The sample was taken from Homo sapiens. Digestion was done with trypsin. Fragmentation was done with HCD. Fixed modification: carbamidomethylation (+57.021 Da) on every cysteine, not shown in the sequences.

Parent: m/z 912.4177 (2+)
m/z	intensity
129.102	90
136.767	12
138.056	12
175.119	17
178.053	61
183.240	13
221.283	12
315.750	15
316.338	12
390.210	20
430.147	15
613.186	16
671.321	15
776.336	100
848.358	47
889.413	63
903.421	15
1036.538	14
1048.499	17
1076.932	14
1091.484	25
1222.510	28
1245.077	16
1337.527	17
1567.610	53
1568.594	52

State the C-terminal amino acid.
Arginine, i.e. R.

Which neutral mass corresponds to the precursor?
1822.821 Da [(m/z − 1.00728) × 2].

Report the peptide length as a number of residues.
Residues: 15.

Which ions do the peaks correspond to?
175.119 (y1 +R), 390.210 (y3 +SQ), 776.336 (y6 +PCE), 889.413 (y7 +L), 1091.484 (y9 +SD), 1222.510 (y10 +M), 1337.527 (y11 +D), 1567.610 (y13 +TE), 848.358 (y14++ +K), 1048.499 (b9), 903.421 (precursor-H2O++)

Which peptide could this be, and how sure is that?
KKTEDMSDLPCESQR
Estimated confidence: 99%

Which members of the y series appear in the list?
y1, y3, y6, y7, y9, y10, y11, y13 and y14.